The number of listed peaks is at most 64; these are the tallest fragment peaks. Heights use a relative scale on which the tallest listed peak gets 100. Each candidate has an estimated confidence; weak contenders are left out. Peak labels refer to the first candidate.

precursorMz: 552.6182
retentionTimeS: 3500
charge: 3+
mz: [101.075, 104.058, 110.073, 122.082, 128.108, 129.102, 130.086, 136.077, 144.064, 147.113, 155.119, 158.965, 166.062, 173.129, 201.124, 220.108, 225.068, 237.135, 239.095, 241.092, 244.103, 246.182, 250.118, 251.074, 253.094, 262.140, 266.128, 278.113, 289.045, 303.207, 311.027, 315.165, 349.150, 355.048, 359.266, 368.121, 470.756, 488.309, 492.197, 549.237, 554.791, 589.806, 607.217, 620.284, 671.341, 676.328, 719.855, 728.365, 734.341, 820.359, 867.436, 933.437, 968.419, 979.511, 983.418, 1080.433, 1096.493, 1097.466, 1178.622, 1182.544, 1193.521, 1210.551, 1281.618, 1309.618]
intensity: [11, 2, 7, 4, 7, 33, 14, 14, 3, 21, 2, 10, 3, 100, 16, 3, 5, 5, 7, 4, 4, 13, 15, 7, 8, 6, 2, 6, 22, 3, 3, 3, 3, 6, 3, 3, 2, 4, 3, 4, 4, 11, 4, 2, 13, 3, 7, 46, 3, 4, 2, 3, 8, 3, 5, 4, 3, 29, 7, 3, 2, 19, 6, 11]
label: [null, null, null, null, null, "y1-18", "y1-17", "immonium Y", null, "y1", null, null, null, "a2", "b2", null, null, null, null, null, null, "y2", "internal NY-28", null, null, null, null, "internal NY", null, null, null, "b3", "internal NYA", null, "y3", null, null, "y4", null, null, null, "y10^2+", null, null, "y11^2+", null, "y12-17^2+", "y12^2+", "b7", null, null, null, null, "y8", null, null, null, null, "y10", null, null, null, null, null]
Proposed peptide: TVNYAQGRYDEIVK
Reliability: 0.99
Not ruled out: nothing close
Elemental formula: C73H114N20O24; Calculated mass: 1654.8315 Da; Cleavages seen: 9 of 13; Measured neutral mass: 1654.833 Da

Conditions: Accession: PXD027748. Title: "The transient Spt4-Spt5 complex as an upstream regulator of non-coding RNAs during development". The sample derives from Paramecium tetraurelia. Conditions of this sample: material: whole-cell extract; time: beginning of sexual cycle (meiosis); medium: WGP medium, then starved; extract: anti-FLAG immunoprecipitate. Digestion enzyme: trypsin. Data acquired on Q Exactive.